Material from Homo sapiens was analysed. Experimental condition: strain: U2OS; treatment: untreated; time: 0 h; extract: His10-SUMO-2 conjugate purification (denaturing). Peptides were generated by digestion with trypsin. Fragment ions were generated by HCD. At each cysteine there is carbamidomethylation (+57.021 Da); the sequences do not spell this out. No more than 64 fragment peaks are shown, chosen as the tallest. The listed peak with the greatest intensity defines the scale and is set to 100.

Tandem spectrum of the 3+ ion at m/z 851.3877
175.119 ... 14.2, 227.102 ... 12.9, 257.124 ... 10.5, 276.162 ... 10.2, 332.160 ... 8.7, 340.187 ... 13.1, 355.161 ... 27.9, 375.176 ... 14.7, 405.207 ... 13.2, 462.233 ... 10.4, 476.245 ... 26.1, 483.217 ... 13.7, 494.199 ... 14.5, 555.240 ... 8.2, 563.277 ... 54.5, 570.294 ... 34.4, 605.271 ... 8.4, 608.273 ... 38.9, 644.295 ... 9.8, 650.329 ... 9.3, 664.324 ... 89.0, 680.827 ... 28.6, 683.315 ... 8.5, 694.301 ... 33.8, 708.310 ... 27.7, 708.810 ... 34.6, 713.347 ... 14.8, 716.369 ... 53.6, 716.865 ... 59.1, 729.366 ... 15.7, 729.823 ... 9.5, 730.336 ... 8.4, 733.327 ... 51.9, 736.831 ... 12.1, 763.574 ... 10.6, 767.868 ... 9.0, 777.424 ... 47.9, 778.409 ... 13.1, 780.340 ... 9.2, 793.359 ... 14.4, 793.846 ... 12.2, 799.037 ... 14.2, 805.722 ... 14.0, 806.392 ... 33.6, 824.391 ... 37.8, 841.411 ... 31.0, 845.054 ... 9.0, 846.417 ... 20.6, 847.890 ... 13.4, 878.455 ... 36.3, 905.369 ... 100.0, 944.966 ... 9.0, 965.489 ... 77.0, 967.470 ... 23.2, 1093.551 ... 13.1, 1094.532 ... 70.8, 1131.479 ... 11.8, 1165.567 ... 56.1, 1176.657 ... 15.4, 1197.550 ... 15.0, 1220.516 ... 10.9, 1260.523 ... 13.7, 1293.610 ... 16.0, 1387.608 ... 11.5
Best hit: [Carbamyl]-EPHSPADQPEQQAESTLTSAETR
Confidence in the match: almost certain
Alternatives: none in contention
Mods: carbamylation on the N-terminus; Elemental formula: C103H162N32O44; Bond coverage: 14 of 22; Order not shown by the fragments: E1-S4, P5-Q8, P9-E10, T16-L17
Fragment assignments: 175.119 (y1), 276.162 (y2), 405.207 (y3), 476.245 (y4), 563.277 (y5), 664.324 (y6), 878.455 (y8), 965.489 (y9), 1094.532 (y10), 1165.567 (y11), 1293.610 (y12), 824.391 (y15^2), 494.199 (b4), 905.369 (b8), 1131.479 (b10), 1387.608 (b12), 694.301 (b12^2), 729.823 (b13^2), 227.102 (int PE), 257.124 (int QQ), 355.161 (int QPE), 483.217 (int QPEQ), 605.271 (int PHSPAD)